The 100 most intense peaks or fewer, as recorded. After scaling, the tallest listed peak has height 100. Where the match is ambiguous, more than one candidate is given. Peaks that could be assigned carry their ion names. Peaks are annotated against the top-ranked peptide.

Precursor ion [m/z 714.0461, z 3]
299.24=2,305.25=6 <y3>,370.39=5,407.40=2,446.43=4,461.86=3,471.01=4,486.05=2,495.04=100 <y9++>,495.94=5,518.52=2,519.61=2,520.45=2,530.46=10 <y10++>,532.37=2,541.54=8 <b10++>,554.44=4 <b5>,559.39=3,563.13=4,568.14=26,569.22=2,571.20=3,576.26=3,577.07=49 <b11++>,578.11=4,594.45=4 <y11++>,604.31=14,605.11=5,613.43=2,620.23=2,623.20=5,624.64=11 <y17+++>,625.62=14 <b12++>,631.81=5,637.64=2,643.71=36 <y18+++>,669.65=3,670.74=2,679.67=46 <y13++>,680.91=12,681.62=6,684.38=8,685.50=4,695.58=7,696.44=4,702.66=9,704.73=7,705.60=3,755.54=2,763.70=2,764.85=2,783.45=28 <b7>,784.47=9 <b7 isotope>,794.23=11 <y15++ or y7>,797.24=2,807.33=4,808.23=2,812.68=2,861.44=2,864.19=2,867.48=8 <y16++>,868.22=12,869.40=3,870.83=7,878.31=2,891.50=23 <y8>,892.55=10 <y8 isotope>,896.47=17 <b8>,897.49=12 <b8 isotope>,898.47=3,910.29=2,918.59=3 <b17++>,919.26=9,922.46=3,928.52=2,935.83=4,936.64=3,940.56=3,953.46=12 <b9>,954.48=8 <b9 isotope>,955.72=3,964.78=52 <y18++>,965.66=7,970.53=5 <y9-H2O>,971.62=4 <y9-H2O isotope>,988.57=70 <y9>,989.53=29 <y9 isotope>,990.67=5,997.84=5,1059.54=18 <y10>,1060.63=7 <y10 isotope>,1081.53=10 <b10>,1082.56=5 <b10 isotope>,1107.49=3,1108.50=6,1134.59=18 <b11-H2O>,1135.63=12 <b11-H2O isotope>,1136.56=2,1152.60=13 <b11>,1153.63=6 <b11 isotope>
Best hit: VLGHFNDIGKAPPVFQDASK (almost certain)
Theoretical neutral mass: 2139.1113 Da; Precursor mass error: +2.4 ppm; Order taken from the database: V1-L2, N6-D7, P13-D17, A18-K20

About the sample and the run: Biological source: Magallana gigas. Gill mitochondria isolated; total proteins separated by 1D PAGE and in-gel trypsin digested (LTQ Orbitrap Classic), or phosphoproteins enriched with Pro-Q Diamond, short 1D PAGE cleanup, in-gel digestion, StageTips; C18 nanoLC, data-dependent CID MS/MS on LTQ Orbitrap Velos. Sample conditions: material: gill mitochondria. Protease used: trypsin. Ions fragmented via CID. MS2 resolution: low (0.5 m/z tolerance).